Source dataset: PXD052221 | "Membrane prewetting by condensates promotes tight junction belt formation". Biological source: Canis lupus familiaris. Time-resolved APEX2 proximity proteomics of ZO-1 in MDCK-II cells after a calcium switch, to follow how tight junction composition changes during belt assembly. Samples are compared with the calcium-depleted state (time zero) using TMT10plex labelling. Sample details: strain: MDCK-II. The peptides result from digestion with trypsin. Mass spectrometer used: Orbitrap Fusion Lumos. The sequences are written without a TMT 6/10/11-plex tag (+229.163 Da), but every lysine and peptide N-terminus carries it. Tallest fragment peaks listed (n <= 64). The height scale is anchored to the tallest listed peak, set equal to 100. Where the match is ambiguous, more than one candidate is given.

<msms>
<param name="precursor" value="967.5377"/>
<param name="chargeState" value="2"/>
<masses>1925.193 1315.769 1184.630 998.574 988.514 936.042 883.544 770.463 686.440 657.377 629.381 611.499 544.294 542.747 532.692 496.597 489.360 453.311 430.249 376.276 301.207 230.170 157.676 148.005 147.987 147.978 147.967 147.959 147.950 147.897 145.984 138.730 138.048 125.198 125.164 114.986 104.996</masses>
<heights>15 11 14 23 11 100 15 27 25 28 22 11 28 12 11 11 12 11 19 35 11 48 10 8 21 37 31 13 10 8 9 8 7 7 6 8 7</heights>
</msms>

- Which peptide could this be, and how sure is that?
  AENLLLDADM(ox)NIK
Assignment confidence: 0.99

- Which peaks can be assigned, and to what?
  230.170  cleaved tag
301.207  b1
376.276  y1
430.249  b2
489.360  y2
544.294  b3
629.381  a4
657.377  b4
686.440  y4-CH4SO
770.463  b5
883.544  b6
998.574  b7
1184.630  b9

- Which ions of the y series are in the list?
  y1 and y2.

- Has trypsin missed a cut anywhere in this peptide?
  No missed cleavages.

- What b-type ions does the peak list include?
  b1, b2, b3, b4, b5, b6, b7 and b9.

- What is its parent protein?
  Serine/threonine-protein kinase MARK1 (A0A8C0ST83), residues 424 to 436; it is shared, with other genes numbering 6.